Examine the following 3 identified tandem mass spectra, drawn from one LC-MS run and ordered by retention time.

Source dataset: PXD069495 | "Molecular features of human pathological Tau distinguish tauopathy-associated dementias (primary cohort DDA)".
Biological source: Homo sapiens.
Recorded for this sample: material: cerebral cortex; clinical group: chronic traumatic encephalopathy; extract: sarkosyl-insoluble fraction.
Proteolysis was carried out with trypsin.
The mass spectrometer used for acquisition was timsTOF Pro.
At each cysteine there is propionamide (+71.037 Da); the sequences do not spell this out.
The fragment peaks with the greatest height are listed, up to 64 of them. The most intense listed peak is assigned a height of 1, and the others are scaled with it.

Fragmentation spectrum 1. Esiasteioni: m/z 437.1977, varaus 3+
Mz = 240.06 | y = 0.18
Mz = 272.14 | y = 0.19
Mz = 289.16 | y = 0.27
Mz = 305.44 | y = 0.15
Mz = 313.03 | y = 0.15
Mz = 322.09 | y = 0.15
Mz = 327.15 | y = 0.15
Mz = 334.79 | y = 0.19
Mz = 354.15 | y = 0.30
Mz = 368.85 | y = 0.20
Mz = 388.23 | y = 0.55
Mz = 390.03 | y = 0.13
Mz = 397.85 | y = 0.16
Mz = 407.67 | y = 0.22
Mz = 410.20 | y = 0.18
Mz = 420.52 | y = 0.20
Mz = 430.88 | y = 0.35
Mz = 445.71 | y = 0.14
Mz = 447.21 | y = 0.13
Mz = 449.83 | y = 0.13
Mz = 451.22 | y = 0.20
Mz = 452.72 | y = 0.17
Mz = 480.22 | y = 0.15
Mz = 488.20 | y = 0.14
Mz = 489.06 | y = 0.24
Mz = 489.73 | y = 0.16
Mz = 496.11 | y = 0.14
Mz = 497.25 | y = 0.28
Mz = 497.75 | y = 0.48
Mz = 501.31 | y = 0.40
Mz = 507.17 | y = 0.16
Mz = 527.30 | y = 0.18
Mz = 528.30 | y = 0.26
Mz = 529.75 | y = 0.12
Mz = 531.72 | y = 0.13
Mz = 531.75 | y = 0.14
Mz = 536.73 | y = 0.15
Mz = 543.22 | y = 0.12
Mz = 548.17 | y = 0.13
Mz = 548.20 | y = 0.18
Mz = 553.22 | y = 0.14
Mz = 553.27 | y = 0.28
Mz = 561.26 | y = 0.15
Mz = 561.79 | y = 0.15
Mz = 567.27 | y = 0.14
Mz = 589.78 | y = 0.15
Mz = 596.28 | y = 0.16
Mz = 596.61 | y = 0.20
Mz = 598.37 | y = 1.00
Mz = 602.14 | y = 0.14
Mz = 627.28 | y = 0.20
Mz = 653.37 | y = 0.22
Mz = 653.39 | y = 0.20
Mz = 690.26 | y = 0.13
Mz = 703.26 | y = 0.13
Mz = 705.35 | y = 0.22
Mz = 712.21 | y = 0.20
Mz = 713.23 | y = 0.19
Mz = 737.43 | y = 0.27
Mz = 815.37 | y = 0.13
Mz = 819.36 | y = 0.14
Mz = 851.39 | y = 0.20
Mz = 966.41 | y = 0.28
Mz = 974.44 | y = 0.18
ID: GMEDLIPLVNR + an iron(III) ion in place of three protons (+52.911 Da) (site open), 90%
Protein match: Dynamin-1 (DNM1, Q05193); Protein's organism: Homo sapiens; Measured neutral mass: 1308.571 Da
Annotation:
Mz = 240.06 | y = 0.18 | assignment = ?
Mz = 272.14 | y = 0.19 | assignment = y2-NH3
Mz = 289.16 | y = 0.27 | assignment = y2
Mz = 305.44 | y = 0.15 | assignment = ?
Mz = 313.03 | y = 0.15 | assignment = ?
Mz = 322.09 | y = 0.15 | assignment = ?
Mz = 327.15 | y = 0.15 | assignment = ?
Mz = 334.79 | y = 0.19 | assignment = ?
Mz = 354.15 | y = 0.30 | assignment = ?
Mz = 368.85 | y = 0.20 | assignment = ?
Mz = 388.23 | y = 0.55 | assignment = y3
Mz = 390.03 | y = 0.13 | assignment = ?
Mz = 397.85 | y = 0.16 | assignment = ?
Mz = 407.67 | y = 0.22 | assignment = ?
Mz = 410.20 | y = 0.18 | assignment = ?
Mz = 420.52 | y = 0.20 | assignment = ?
Mz = 430.88 | y = 0.35 | assignment = ?
Mz = 445.71 | y = 0.14 | assignment = ?
Mz = 447.21 | y = 0.13 | assignment = ?
Mz = 449.83 | y = 0.13 | assignment = ?
Mz = 451.22 | y = 0.20 | assignment = ?
Mz = 452.72 | y = 0.17 | assignment = ?
Mz = 480.22 | y = 0.15 | assignment = ?
Mz = 488.20 | y = 0.14 | assignment = ?
Mz = 489.06 | y = 0.24 | assignment = ?
Mz = 489.73 | y = 0.16 | assignment = ?
Mz = 496.11 | y = 0.14 | assignment = ?
Mz = 497.25 | y = 0.28 | assignment = ?
Mz = 497.75 | y = 0.48 | assignment = ?
Mz = 501.31 | y = 0.40 | assignment = y4
Mz = 507.17 | y = 0.16 | assignment = ?
Mz = 527.30 | y = 0.18 | assignment = ?
Mz = 528.30 | y = 0.26 | assignment = ?
Mz = 529.75 | y = 0.12 | assignment = ?
Mz = 531.72 | y = 0.13 | assignment = ?
Mz = 531.75 | y = 0.14 | assignment = ?
Mz = 536.73 | y = 0.15 | assignment = ?
Mz = 543.22 | y = 0.12 | assignment = ?
Mz = 548.17 | y = 0.13 | assignment = ?
Mz = 548.20 | y = 0.18 | assignment = ?
Mz = 553.22 | y = 0.14 | assignment = ?
Mz = 553.27 | y = 0.28 | assignment = ?
Mz = 561.26 | y = 0.15 | assignment = y9²⁺
Mz = 561.79 | y = 0.15 | assignment = ?
Mz = 567.27 | y = 0.14 | assignment = ?
Mz = 589.78 | y = 0.15 | assignment = ?
Mz = 596.28 | y = 0.16 | assignment = ?
Mz = 596.61 | y = 0.20 | assignment = ?
Mz = 598.37 | y = 1.00 | assignment = y5
Mz = 602.14 | y = 0.14 | assignment = ?
Mz = 627.28 | y = 0.20 | assignment = ?
Mz = 653.37 | y = 0.22 | assignment = ?
Mz = 653.39 | y = 0.20 | assignment = ?
Mz = 690.26 | y = 0.13 | assignment = ?
Mz = 703.26 | y = 0.13 | assignment = ?
Mz = 705.35 | y = 0.22 | assignment = ?
Mz = 712.21 | y = 0.20 | assignment = b6
Mz = 713.23 | y = 0.19 | assignment = ?
Mz = 737.43 | y = 0.27 | assignment = ?
Mz = 815.37 | y = 0.13 | assignment = ?
Mz = 819.36 | y = 0.14 | assignment = ?
Mz = 851.39 | y = 0.20 | assignment = ?
Mz = 966.41 | y = 0.28 | assignment = ?
Mz = 974.44 | y = 0.18 | assignment = ?

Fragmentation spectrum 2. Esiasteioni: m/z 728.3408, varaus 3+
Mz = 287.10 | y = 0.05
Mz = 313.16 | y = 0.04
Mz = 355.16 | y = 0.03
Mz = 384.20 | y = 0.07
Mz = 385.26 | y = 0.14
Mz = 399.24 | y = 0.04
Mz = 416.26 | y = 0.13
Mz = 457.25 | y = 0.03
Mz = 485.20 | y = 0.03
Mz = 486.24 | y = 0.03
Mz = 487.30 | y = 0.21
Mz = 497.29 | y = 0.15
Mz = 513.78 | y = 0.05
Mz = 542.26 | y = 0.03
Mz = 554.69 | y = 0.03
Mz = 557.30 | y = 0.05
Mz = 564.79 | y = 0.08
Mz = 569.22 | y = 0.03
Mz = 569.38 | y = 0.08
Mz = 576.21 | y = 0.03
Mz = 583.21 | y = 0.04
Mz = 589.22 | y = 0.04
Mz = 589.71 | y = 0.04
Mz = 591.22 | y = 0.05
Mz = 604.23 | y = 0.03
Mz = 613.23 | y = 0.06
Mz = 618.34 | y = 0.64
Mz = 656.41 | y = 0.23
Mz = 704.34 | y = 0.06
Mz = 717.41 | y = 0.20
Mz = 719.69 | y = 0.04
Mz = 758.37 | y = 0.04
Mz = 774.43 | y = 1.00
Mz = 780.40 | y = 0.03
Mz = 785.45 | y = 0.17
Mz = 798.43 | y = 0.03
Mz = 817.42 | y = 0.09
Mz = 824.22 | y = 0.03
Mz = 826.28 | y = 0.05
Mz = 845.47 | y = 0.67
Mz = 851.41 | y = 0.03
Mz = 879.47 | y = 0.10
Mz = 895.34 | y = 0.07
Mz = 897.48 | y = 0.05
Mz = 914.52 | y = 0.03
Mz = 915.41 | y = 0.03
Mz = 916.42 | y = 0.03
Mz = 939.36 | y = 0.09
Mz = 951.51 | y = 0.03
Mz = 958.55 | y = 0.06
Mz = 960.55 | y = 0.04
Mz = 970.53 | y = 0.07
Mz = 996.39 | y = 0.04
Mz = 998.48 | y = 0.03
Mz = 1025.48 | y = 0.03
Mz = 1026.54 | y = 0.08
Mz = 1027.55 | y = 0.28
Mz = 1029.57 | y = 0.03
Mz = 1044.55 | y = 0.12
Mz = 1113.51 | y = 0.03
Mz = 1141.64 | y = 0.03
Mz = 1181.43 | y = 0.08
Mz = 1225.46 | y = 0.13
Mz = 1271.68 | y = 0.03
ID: VIESTQDLGNDLAGVMALQR with an iron(III) ion in place of three protons (+52.911 Da) (unlocalised), 90%
Protein match: Spectrin beta chain, non-erythrocytic 1 (SPTBN1, Q01082); Protein's organism: Homo sapiens; Measured neutral mass: 2182.001 Da
Annotation:
Mz = 287.10 | y = 0.05 | assignment = internal GND
Mz = 313.16 | y = 0.04 | assignment = ?
Mz = 355.16 | y = 0.03 | assignment = ?
Mz = 384.20 | y = 0.07 | assignment = ?
Mz = 385.26 | y = 0.14 | assignment = ?
Mz = 399.24 | y = 0.04 | assignment = y3-NH3
Mz = 416.26 | y = 0.13 | assignment = y3
Mz = 457.25 | y = 0.03 | assignment = ?
Mz = 485.20 | y = 0.03 | assignment = ?
Mz = 486.24 | y = 0.03 | assignment = ?
Mz = 487.30 | y = 0.21 | assignment = y4
Mz = 497.29 | y = 0.15 | assignment = ?
Mz = 513.78 | y = 0.05 | assignment = ?
Mz = 542.26 | y = 0.03 | assignment = ?
Mz = 554.69 | y = 0.03 | assignment = ?
Mz = 557.30 | y = 0.05 | assignment = ?
Mz = 564.79 | y = 0.08 | assignment = ?
Mz = 569.22 | y = 0.03 | assignment = ?
Mz = 569.38 | y = 0.08 | assignment = ?
Mz = 576.21 | y = 0.03 | assignment = ?
Mz = 583.21 | y = 0.04 | assignment = ?
Mz = 589.22 | y = 0.04 | assignment = ?
Mz = 589.71 | y = 0.04 | assignment = ?
Mz = 591.22 | y = 0.05 | assignment = ?
Mz = 604.23 | y = 0.03 | assignment = ?
Mz = 613.23 | y = 0.06 | assignment = ?
Mz = 618.34 | y = 0.64 | assignment = y5
Mz = 656.41 | y = 0.23 | assignment = ?
Mz = 704.34 | y = 0.06 | assignment = ?
Mz = 717.41 | y = 0.20 | assignment = y6
Mz = 719.69 | y = 0.04 | assignment = ?
Mz = 758.37 | y = 0.04 | assignment = ?
Mz = 774.43 | y = 1.00 | assignment = y7
Mz = 780.40 | y = 0.03 | assignment = ?
Mz = 785.45 | y = 0.17 | assignment = ?
Mz = 798.43 | y = 0.03 | assignment = ?
Mz = 817.42 | y = 0.09 | assignment = ?
Mz = 824.22 | y = 0.03 | assignment = ?
Mz = 826.28 | y = 0.05 | assignment = b7
Mz = 845.47 | y = 0.67 | assignment = y8
Mz = 851.41 | y = 0.03 | assignment = ?
Mz = 879.47 | y = 0.10 | assignment = ?
Mz = 895.34 | y = 0.07 | assignment = ?
Mz = 897.48 | y = 0.05 | assignment = ?
Mz = 914.52 | y = 0.03 | assignment = ?
Mz = 915.41 | y = 0.03 | assignment = ?
Mz = 916.42 | y = 0.03 | assignment = ?
Mz = 939.36 | y = 0.09 | assignment = b8
Mz = 951.51 | y = 0.03 | assignment = ?
Mz = 958.55 | y = 0.06 | assignment = y9
Mz = 960.55 | y = 0.04 | assignment = ?
Mz = 970.53 | y = 0.07 | assignment = ?
Mz = 996.39 | y = 0.04 | assignment = b9
Mz = 998.48 | y = 0.03 | assignment = ?
Mz = 1025.48 | y = 0.03 | assignment = ?
Mz = 1026.54 | y = 0.08 | assignment = ?
Mz = 1027.55 | y = 0.28 | assignment = ?
Mz = 1029.57 | y = 0.03 | assignment = ?
Mz = 1044.55 | y = 0.12 | assignment = ?
Mz = 1113.51 | y = 0.03 | assignment = ?
Mz = 1141.64 | y = 0.03 | assignment = ?
Mz = 1181.43 | y = 0.08 | assignment = ?
Mz = 1225.46 | y = 0.13 | assignment = b11
Mz = 1271.68 | y = 0.03 | assignment = ?

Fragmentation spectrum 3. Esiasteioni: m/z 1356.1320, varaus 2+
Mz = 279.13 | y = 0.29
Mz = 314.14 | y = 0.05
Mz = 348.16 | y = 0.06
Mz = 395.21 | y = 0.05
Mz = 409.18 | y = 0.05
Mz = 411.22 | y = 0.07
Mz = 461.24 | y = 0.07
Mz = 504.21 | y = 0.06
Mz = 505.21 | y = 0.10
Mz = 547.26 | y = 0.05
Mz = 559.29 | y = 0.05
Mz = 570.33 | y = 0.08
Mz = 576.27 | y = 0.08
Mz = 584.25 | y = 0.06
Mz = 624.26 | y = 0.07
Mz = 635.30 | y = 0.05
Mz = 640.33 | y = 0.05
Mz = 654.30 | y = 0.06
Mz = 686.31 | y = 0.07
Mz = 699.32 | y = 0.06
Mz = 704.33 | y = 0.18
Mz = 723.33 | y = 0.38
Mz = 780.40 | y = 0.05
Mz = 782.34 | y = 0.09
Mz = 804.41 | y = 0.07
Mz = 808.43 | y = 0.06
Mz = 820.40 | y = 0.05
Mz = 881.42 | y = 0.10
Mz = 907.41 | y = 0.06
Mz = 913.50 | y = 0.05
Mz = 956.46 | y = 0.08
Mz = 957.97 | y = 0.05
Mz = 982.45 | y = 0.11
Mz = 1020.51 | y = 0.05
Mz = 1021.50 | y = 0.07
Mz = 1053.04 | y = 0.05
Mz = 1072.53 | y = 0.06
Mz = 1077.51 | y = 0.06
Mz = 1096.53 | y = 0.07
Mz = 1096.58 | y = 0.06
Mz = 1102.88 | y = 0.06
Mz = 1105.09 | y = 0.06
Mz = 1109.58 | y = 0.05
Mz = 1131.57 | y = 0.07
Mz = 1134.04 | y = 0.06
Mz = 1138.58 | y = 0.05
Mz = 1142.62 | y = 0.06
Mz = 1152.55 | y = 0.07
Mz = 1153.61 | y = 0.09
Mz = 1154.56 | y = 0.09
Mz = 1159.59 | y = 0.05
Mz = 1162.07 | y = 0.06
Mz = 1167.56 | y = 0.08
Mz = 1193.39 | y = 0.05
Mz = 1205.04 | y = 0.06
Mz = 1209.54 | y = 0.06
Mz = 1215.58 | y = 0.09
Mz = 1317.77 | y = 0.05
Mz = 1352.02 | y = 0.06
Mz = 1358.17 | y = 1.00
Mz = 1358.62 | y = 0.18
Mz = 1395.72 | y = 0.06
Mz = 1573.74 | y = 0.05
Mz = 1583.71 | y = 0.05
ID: FPSEYVPTVFDNYAVTVM[+15.9949]IGGEPY, 90%
Protein match: Cell division control protein 42 homolog (CDC42, P60953); Protein's organism: Homo sapiens; Measured neutral mass: 2710.249 Da
Annotation:
Mz = 279.13 | y = 0.29 | assignment = y2
Mz = 314.14 | y = 0.05 | assignment = ?
Mz = 348.16 | y = 0.06 | assignment = ?
Mz = 395.21 | y = 0.05 | assignment = ?
Mz = 409.18 | y = 0.05 | assignment = ?
Mz = 411.22 | y = 0.07 | assignment = ?
Mz = 461.24 | y = 0.07 | assignment = internal YVPT
Mz = 504.21 | y = 0.06 | assignment = y5-H2O
Mz = 505.21 | y = 0.10 | assignment = ?
Mz = 547.26 | y = 0.05 | assignment = ?
Mz = 559.29 | y = 0.05 | assignment = ?
Mz = 570.33 | y = 0.08 | assignment = ?
Mz = 576.27 | y = 0.08 | assignment = ?
Mz = 584.25 | y = 0.06 | assignment = ?
Mz = 624.26 | y = 0.07 | assignment = b5
Mz = 635.30 | y = 0.05 | assignment = y6
Mz = 640.33 | y = 0.05 | assignment = ?
Mz = 654.30 | y = 0.06 | assignment = ?
Mz = 686.31 | y = 0.07 | assignment = ?
Mz = 699.32 | y = 0.06 | assignment = ?
Mz = 704.33 | y = 0.18 | assignment = ?
Mz = 723.33 | y = 0.38 | assignment = b6
Mz = 780.40 | y = 0.05 | assignment = ?
Mz = 782.34 | y = 0.09 | assignment = y7
Mz = 804.41 | y = 0.07 | assignment = ?
Mz = 808.43 | y = 0.06 | assignment = ?
Mz = 820.40 | y = 0.05 | assignment = b7
Mz = 881.42 | y = 0.10 | assignment = y8
Mz = 907.41 | y = 0.06 | assignment = ?
Mz = 913.50 | y = 0.05 | assignment = ?
Mz = 956.46 | y = 0.08 | assignment = ?
Mz = 957.97 | y = 0.05 | assignment = ?
Mz = 982.45 | y = 0.11 | assignment = y9
Mz = 1020.51 | y = 0.05 | assignment = b9
Mz = 1021.50 | y = 0.07 | assignment = ?
Mz = 1053.04 | y = 0.05 | assignment = ?
Mz = 1072.53 | y = 0.06 | assignment = ?
Mz = 1077.51 | y = 0.06 | assignment = ?
Mz = 1096.53 | y = 0.07 | assignment = ?
Mz = 1096.58 | y = 0.06 | assignment = ?
Mz = 1102.88 | y = 0.06 | assignment = ?
Mz = 1105.09 | y = 0.06 | assignment = ?
Mz = 1109.58 | y = 0.05 | assignment = ?
Mz = 1131.57 | y = 0.07 | assignment = ?
Mz = 1134.04 | y = 0.06 | assignment = ?
Mz = 1138.58 | y = 0.05 | assignment = ?
Mz = 1142.62 | y = 0.06 | assignment = ?
Mz = 1152.55 | y = 0.07 | assignment = y11
Mz = 1153.61 | y = 0.09 | assignment = ?
Mz = 1154.56 | y = 0.09 | assignment = ?
Mz = 1159.59 | y = 0.05 | assignment = ?
Mz = 1162.07 | y = 0.06 | assignment = ?
Mz = 1167.56 | y = 0.08 | assignment = b10
Mz = 1193.39 | y = 0.05 | assignment = ?
Mz = 1205.04 | y = 0.06 | assignment = ?
Mz = 1209.54 | y = 0.06 | assignment = ?
Mz = 1215.58 | y = 0.09 | assignment = ?
Mz = 1317.77 | y = 0.05 | assignment = ?
Mz = 1352.02 | y = 0.06 | assignment = ?
Mz = 1358.17 | y = 1.00 | assignment = ?
Mz = 1358.62 | y = 0.18 | assignment = ?
Mz = 1395.72 | y = 0.06 | assignment = ?
Mz = 1573.74 | y = 0.05 | assignment = ?
Mz = 1583.71 | y = 0.05 | assignment = ?